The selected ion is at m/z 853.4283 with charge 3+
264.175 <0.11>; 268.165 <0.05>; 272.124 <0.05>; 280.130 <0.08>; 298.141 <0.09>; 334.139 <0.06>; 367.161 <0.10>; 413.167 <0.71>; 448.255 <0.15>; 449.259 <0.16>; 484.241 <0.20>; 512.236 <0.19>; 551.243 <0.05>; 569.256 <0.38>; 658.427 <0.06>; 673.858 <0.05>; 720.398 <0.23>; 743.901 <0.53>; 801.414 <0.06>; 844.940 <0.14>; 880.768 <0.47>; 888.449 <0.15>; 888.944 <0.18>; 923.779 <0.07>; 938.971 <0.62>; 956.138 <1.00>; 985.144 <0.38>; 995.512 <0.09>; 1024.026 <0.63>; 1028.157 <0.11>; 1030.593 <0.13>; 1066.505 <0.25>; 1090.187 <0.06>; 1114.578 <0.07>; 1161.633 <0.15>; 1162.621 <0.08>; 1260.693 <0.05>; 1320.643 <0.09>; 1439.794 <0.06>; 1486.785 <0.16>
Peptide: (-17.03)-QSVDVGITSSDPEVMGSLDKELIR
Confidence: very high
Formula: C108H180N28O41S
Calculated monoisotopic mass: 2557.2581 Da
Error: +1.9 ppm
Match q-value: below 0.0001
Precursor neutral mass: 2557.263 Da
Peaks accounted for: {"272.124": "internal DVG", "280.130": "b3-H2O", "298.141": "b3", "413.167": "b4", "484.241": "a5", "512.236": "b5", "551.243": "b6-H2O", "569.256": "b6", "658.427": "y5", "743.901": "y13^2+", "801.414": "y14^2+", "844.940": "y15^2+", "888.449": "y16^2+", "888.944": "y16^2+ isotope", "938.971": "y17^2+", "995.512": "y18^2+", "1024.026": "y19^2+", "1030.593": "y9", "1161.633": "y10", "1260.693": "y11", "1486.785": "y13"}

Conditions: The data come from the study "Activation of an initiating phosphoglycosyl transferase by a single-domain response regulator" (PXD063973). The biological material was derived from Myxococcus xanthus DK 1622. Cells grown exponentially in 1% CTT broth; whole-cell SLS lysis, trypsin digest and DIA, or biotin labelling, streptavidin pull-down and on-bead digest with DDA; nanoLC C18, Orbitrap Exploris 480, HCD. Conditions of this sample: strain: DK1622 background; material: cells. The peptides result from digestion with trypsin. The fragmentation method was HCD, and the measurements were made on Orbitrap Exploris 480.